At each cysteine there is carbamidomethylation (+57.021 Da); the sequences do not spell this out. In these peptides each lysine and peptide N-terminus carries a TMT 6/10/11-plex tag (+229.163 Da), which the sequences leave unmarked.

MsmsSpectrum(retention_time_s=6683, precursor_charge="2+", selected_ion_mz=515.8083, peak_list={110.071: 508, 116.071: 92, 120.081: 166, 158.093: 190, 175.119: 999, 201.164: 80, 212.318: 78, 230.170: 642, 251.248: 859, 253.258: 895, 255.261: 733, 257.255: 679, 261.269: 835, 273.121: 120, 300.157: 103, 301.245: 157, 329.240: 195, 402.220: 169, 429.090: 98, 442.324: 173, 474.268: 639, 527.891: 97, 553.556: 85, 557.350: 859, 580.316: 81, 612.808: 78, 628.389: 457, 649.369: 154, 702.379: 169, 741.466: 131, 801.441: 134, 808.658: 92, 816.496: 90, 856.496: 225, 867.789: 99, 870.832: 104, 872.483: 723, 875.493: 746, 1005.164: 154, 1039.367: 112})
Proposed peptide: VLDALDR
Conf.: 50%
Lower-ranked matches: VIDALDR - 50%
These differ only by I and L, which have the same mass.
Peak annotations (best match):
- y1-17, 158.09
- y1, 175.12
- cleaved tag, 230.17
- y2-17, 273.12
- internal LDA, 300.16
- a1, 301.25
- b1, 329.24
- b2, 442.32
- y4, 474.27
- b3, 557.35
- b4, 628.39
- y6, 702.38
- b5, 741.47
- b6, 856.50

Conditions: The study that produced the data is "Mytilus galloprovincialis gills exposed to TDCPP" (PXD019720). Sample source (organism): Mytilus galloprovincialis. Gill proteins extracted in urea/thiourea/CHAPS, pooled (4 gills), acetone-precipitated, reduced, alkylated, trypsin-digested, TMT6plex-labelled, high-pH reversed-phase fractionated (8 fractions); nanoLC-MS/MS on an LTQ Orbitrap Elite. The sample: run type: fraction series; material: gills; mixed conditions: control, solvent control (acetone) and TDCPP 10 µg/L at 7 and 28 days; extract: high pH reversed-phase peptide fraction; fraction: fraction 3. Protein cleavage by trypsin. Acquisition was done on LTQ Orbitrap Elite.